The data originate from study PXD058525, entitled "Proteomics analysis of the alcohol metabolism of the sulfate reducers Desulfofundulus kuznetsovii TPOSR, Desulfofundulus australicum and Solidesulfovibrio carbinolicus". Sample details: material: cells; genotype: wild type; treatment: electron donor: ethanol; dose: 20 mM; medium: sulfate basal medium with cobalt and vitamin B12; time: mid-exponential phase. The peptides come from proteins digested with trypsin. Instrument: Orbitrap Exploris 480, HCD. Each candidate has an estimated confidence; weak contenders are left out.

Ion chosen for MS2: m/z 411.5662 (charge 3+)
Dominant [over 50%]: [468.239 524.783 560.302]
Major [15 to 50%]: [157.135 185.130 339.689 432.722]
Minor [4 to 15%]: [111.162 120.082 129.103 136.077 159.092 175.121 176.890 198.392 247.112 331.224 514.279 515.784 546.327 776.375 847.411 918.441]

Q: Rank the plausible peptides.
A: LALAADFAERR
Estimated probability: 99%
Competing matches: n/a

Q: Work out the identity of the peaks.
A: {"120.082": "imm F", "157.135": "a2", "175.121": "y1", "185.130": "b2", "331.224": "y2", "339.689": "y5++", "432.722": "y7++", "468.239": "y8++", "514.279": "y4-NH3", "515.784": "y9-H2O++", "524.783": "y9++", "560.302": "y10++", "776.375": "y6-NH3", "847.411": "y7-NH3", "918.441": "y8-NH3"}

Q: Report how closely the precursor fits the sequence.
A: The m/z should be 411.5630 in theory, so the error is +7.7 ppm.